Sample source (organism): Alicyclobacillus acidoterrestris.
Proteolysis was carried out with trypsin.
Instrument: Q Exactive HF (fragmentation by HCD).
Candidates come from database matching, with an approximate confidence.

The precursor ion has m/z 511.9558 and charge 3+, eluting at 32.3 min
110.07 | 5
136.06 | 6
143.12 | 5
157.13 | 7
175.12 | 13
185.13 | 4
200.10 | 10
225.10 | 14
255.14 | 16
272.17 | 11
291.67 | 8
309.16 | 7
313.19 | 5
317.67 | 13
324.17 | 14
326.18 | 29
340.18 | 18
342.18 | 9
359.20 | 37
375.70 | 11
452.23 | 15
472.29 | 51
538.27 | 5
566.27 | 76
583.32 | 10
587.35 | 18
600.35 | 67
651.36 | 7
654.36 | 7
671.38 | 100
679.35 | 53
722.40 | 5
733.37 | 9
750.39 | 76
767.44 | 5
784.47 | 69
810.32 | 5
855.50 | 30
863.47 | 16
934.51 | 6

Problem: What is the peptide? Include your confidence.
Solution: SHVQNIAIAQISPR (prob. 99%)

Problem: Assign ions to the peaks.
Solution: y1 +R (175.12), y2 +P (272.17), y3 +S (359.20), y4 +I (472.29), y5 +Q (600.35), y6 +A (671.38), y7 +I (784.47), y8 +A (855.50), b2 +SH (225.10), b3 +V (324.17), b4 +Q (452.23), b5 +N (566.27), b6 +I (679.35), b6(2+) (340.18), b7 +A (750.39), b7(2+) (375.70), b8 +I (863.47), b9 +A (934.51), y2-NH3 (255.14), y3-NH3 (342.18), y5-NH3 (583.32), y5-H2O(2+) (291.67), y6-NH3 (654.36), y7-NH3 (767.44), b7-NH3 (733.37), a5 (538.27), a6 (651.36), a7 (722.40), IA-CO internal (157.13), IA internal (185.13), AQ internal (200.10), IAQ internal (313.19), H immonium (110.07)

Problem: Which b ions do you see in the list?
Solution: b2, b3, b4, b5, b6, b7, b8 and b9.

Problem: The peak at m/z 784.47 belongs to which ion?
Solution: Peak m/z 784.47 -> y7: the last 7 residues (IAQISPR), charge 1+.